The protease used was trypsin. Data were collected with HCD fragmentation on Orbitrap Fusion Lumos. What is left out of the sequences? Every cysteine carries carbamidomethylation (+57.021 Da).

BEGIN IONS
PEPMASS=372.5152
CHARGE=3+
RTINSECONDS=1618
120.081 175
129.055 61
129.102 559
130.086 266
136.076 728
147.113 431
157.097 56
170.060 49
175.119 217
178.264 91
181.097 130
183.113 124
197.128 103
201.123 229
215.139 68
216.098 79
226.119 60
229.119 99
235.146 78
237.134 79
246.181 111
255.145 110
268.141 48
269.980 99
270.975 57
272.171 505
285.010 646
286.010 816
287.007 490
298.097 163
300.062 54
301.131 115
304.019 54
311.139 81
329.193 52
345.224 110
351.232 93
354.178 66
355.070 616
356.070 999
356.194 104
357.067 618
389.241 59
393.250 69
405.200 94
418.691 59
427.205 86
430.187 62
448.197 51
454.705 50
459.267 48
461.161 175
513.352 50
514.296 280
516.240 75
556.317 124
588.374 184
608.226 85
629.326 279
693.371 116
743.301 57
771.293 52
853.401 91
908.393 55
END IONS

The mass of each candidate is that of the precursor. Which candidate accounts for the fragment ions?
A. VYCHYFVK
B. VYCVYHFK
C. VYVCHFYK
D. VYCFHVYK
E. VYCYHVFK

Candidate A: VYCHYFVK.

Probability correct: 0.99
Marked peaks: 120.081 (imm. F); 129.102 (y1-H2O); 130.086 (y1-NH3); 136.076 (imm. Y); 147.113 (y1); 197.128 (y3++); 235.146 (a2); 246.181 (y2); 393.250 (y3); 418.691 (y6-NH3++); 427.205 (y6++); 448.197 (int HYF); 461.161 (int YCH); 556.317 (y4); 608.226 (int CHYF); 693.371 (y5); 853.401 (y6)